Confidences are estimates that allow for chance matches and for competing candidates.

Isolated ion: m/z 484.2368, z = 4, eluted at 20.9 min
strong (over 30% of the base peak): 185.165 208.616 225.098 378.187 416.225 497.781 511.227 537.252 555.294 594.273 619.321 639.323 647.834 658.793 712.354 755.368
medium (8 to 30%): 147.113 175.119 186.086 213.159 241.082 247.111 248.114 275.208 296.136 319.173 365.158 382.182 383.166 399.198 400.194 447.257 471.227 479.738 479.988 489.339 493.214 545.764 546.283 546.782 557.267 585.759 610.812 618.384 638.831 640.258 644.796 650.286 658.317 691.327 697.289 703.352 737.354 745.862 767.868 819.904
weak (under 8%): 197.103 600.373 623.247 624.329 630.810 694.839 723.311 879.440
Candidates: {"HSASQEGQDTIRAHPGSR": 0.99}
Modified residues: none
Theoretical neutral mass: 1932.9150 Da
Matched intensity: 58%
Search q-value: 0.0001
Source protein: Filaggrin (FLG, P20930)
Location: 1155-1172
Organism: Homo sapiens
Measured neutral mass: 1932.918 Da
Explained peaks: 647.834 y12²⁺ | 555.294 y10²⁺ | 208.616 y4²⁺ | 416.225 y4 | 497.781 y9²⁺ | 511.227 b5 | 225.098 b2 | 712.354 y13²⁺ | 619.321 y11²⁺ | 639.323 y12-NH3²⁺ | 319.173 y3 | 610.812 y11-NH3²⁺ | 383.166 b4 | 365.158 b4-H2O | 493.214 b5-H2O | 479.738 precursor-H2O⁴⁺ | 703.352 y13-H2O²⁺ | 175.119 y1 | 296.136 b3 | 767.868 y14-NH3²⁺ | 247.111 b5-H2O²⁺ | 546.782 y10-NH3²⁺ | 447.257 y8²⁺ | 399.198 y4-NH3 | 638.831 y12-H2O²⁺ | 546.283 y10-H2O²⁺ | 697.289 b7 | 691.327 b13²⁺ | 479.988 precursor-H2O⁴⁺ 13C | 186.086 internal GQ | 819.904 y15²⁺ | 623.247 b6-NH3 | 197.103 a2

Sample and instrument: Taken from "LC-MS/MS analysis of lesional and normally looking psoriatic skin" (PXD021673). The sample was taken from Homo sapiens. The sample: material: healthy skin; clinical group: healthy volunteer. The proteins had been digested by trypsin. The instrument in this experiment was Q Exactive; ions were fragmented by HCD.